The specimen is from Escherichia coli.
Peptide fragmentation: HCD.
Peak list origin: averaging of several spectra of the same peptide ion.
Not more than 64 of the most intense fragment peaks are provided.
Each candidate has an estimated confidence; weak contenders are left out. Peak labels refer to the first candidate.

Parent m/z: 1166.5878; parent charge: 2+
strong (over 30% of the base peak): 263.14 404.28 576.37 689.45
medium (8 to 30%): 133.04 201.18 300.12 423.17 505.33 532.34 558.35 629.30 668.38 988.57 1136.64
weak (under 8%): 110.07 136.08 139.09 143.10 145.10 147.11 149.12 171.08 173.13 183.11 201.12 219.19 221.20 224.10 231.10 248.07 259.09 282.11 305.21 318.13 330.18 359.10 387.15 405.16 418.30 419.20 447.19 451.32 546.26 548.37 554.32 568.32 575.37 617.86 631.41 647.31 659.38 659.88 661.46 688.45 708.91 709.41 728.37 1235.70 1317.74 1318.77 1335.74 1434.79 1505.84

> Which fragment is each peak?
mz,ion
263.14,y2 +PF
423.17,y3 +C(cam)
404.28,b1 +(itraq8)-V
505.33,b2 +T
576.37,b3 +A
689.45,b4 +I
988.57,b7 +PSD
1335.74,b10 +FVT
1434.79,b11 +V
1505.84,b12 +A
405.16,y3-H2O
558.35,b3-H2O
1317.74,b10-H2O
548.37,a3
661.46,a4
173.13,int(VT-CO)
183.11,int(VT-H2O)
201.12,int(VT)
231.10,int(TE)
248.07,int(SC(cam))
282.11,int(PSD-H2O)
300.12,int(PSD)
318.13,int(STE)
447.19,int(PSDF)
546.26,int(PSDFV)
647.31,int(PSDFVT)
133.04,imm(C(cam))
305.21,tag ion

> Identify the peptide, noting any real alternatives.
(itraq8)-VTAIPSDFVTVASTESC(cam)PF
Assignment confidence: very high, 99%

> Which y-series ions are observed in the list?
y2 and y3.

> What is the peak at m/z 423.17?
The ion y3 gives the peak at m/z 423.17; it corresponds to the last 3 residues (CPF), charge 1+.

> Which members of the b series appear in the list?
b1, b2, b3, b4, b7, b10, b11 and b12.